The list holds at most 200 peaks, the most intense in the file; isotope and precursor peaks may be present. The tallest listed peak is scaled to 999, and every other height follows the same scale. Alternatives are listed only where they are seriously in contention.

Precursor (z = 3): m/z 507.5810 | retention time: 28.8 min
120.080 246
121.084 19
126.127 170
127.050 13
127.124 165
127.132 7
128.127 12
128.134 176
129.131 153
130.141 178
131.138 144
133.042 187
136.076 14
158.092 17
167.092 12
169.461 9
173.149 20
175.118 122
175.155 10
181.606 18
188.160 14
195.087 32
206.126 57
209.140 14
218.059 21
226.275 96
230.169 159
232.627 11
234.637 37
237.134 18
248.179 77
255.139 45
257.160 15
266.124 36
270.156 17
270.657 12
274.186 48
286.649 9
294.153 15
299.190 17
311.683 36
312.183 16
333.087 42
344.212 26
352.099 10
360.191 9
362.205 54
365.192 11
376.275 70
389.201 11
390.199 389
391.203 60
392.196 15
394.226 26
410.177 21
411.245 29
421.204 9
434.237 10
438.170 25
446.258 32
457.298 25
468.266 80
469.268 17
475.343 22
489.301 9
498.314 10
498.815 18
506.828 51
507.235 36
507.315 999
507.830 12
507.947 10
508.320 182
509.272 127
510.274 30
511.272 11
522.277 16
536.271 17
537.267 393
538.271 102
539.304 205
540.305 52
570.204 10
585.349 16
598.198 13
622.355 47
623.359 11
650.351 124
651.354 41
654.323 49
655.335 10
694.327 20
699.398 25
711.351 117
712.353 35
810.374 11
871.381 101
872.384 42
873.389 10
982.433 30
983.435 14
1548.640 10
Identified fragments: 175.118 = y1 +R, 274.186 = y2 +V, 411.245 = y3 +H, 206.126 = y3++, 468.266 = y4 +G, 234.637 = y4++, 539.304 = y5 +A, 270.156 = y5++, 654.323 = y6 +D, 711.351 = y7 +G, 871.381 = y8 +C[Carbamidomethyl], 390.199 = b1 +[TMT6plex]-C[Carbamidomethyl], 537.267 = b2 +F, 650.351 = b3 +I, 810.374 = b4 +C[Carbamidomethyl], 982.433 = b6 +GD, 158.092 = y1-NH3, 257.160 = y2-NH3, 522.277 = y5-NH3, 694.327 = y7-NH3, 362.205 = a1, 509.272 = a2, 622.355 = a3, 167.092 = int GH-CO, 195.087 = int GH, 209.140 = int HV-CO, 218.059 = int C[Carbamidomethyl]G, 237.134 = int HV, 266.124 = int AGH, 294.153 = int GHV, 333.087 = int C[Carbamidomethyl]GD, 365.192 = int AGHV, 120.080 = F immonium, 133.042 = C(cam) immonium, 230.169 = cleaved tag, 126.127 = tag reporter, 127.124 = tag reporter, 127.132 = tag reporter, 128.127 = tag reporter, 128.134 = tag reporter, 129.131 = tag reporter, 130.141 = tag reporter, 131.138 = tag reporter, 121.084 = F immonium iso1, 270.657 = y5++ iso1, 391.203 = b1 iso1, 469.268 = y4 iso1, 510.274 = a2 iso1, 538.271 = b2 iso1, 540.305 = y5 iso1, 623.359 = a3 iso1, 651.354 = b3 iso1, 712.353 = y7 iso1, 872.384 = y8 iso1, 873.389 = y8 iso2, 983.435 = b6 iso1
Suggested sequence: [TMT6plex]-C[Carbamidomethyl]FIC[Carbamidomethyl]GDAGHVR
Estimated confidence: 99%
Chemical formula: C61[13C]4H102N19[15N]O18S2 | Theoretical neutral mass: 1519.7227 Da | Share of listed intensity explained: 67% | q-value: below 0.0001 | Protein: Terminal uridylyltransferase 4 (TUT4, Q5TAX3) | Taxon: Homo sapiens | Neutral mass: 1519.721 Da | Order not fixed by the main ion series: none

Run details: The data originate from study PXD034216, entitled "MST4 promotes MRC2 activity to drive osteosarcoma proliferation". The sample material stems from Homo sapiens. The sample: strain: SaOS-2; material: osteosarcoma cells; tmt mix: MST4 overexpression and empty vector control, three replicates each. The digestion used trypsin. These are HCD spectra acquired on Orbitrap Fusion.